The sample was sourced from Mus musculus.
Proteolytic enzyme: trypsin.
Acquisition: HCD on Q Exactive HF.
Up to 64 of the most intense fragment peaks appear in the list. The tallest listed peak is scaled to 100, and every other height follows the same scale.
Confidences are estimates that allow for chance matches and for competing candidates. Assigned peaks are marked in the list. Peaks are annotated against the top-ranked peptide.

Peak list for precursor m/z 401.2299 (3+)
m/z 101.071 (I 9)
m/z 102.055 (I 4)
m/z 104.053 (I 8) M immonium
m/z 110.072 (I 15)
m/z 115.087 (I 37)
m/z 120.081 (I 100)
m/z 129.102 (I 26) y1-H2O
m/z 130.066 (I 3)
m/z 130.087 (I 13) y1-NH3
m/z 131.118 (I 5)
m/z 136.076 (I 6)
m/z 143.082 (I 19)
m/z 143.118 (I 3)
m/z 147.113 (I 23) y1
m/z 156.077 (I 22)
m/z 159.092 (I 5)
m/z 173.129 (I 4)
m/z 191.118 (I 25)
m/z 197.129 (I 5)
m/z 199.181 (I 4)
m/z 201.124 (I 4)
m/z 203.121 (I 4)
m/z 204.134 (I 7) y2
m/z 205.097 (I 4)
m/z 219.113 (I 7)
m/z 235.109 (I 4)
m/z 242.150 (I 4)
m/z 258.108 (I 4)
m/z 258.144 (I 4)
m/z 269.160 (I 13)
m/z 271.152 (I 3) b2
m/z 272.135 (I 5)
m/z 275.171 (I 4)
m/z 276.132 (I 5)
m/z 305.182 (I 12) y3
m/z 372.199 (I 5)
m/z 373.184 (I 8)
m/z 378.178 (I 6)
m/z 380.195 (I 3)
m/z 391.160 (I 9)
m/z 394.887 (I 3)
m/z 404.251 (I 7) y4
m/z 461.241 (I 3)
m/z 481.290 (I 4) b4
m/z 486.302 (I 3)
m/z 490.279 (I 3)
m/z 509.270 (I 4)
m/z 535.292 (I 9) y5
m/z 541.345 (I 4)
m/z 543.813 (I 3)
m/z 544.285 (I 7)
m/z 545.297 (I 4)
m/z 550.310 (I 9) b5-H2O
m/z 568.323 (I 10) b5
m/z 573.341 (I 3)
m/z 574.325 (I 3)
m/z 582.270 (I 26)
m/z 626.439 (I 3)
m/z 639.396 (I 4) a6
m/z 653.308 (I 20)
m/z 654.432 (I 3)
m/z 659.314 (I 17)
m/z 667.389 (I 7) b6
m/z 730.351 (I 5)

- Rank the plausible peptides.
  * NRPLSVMVTGK (99%)

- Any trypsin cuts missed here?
  Zero missed sites.